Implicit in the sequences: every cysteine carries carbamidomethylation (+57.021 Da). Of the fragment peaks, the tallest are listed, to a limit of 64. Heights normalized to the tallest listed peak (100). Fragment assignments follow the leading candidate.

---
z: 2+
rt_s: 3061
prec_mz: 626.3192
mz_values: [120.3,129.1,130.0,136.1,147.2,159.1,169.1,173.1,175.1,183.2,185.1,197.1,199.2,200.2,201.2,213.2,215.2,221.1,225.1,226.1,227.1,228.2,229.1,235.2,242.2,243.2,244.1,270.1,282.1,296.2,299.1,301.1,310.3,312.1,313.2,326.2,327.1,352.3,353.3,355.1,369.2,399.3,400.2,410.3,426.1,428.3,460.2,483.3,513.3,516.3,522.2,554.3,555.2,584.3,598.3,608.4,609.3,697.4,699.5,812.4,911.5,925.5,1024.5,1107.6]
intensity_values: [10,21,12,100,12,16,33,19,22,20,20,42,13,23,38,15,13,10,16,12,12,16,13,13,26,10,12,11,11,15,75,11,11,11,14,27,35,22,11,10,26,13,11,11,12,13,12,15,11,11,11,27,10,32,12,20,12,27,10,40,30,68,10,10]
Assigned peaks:
y1 +R	175.1
y3 +PP	369.2
y4 +N	483.3
y5 +T	584.3
y6 +I	697.4
y7 +D	812.4
y8 +L	925.5
b2 +YY	327.1
b4 +LD	555.2
a2	299.1
Leading candidate: YYLDITNPPR, near certain
Molecular formula: C58H86N14O17 | Mass error: -4.5 ppm | Cleavages seen: 7 of 9 | From protein: NADPH--cytochrome P450 reductase (POR, P16435) | Location: 373-382 | Precursor neutral mass: 1250.624 Da | Specificity: one end was not made by the enzyme

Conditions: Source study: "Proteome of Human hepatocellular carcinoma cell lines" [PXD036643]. The sample analysed here came from Homo sapiens. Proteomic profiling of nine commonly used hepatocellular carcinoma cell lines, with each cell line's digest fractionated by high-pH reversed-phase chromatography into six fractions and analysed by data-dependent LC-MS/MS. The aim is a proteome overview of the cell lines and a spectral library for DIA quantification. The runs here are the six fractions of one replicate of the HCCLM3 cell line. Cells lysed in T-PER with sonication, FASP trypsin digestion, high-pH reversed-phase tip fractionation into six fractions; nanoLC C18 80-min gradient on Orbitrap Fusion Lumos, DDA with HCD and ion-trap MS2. The sample: run type: fraction series; strain: HCCLM3; material: cultured cells; health: hepatocellular carcinoma; medium: DMEM with 10% fetal bovine serum; extract: whole-cell lysate tryptic peptides, high-pH reversed-phase fractionated; fraction: 4. enzyme=trypsin. Fragmentation by HCD. Fragment masses are of low resolution, good to about 0.5 m/z.